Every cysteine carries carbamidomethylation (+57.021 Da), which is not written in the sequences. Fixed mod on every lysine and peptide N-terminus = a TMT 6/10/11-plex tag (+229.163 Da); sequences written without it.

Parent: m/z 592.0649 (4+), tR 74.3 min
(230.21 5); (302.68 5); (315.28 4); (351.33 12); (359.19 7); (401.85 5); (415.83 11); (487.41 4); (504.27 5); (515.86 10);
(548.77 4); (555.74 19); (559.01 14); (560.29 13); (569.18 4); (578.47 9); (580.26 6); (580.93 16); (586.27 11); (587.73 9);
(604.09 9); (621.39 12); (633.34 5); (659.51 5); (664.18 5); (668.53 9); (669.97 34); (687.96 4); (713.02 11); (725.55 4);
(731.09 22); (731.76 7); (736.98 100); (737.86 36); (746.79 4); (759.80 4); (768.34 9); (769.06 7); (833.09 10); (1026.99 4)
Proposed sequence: EARDEAEEKSEEKQ, probability 0.99
Calculated monoisotopic mass: 2364.2377 Da
Bonds covered: 8 of 13
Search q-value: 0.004
Precursor neutral mass: 2364.230 Da
Order taken from the database: A2-R3, A6-E7, K9-E11, K13-Q14
What each peak is:
| m/z | ion |
|---|---|
| 504.27 | y2 |
| 633.34 | y3 |
| 604.09 | y6^2 |
| 668.53 | y7^2 |
| 768.34 | y9^2 |
| 833.09 | y10^2 |
| 555.74 | y10^3 |
| 669.97 | y13^3 |
| 359.19 | b1 |
| 586.27 | b3 |
| 351.33 | b4^2 |
| 415.83 | b5^2 |
| 515.86 | b7^2 |
| 580.26 | b8^2 |
| 578.47 | b11^3 |
| 621.39 | b12^3 |
| 659.51 | y7-18^2 |
| 569.18 | b3-17 |
| 587.73 | prec-18^4 |

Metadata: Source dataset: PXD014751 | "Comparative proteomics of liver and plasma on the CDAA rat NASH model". The sample is from Rattus norvegicus. Experimental condition: strain: Han Wistar (RjHan:WI); time: 12 weeks on diet; diet: CDAA and CSAA animals mixed in one TMT plex. Cleaved with trypsin. Instrument: Orbitrap Fusion Lumos; fragmentation: CID. Fragment masses are of low resolution, good to about 0.5 m/z.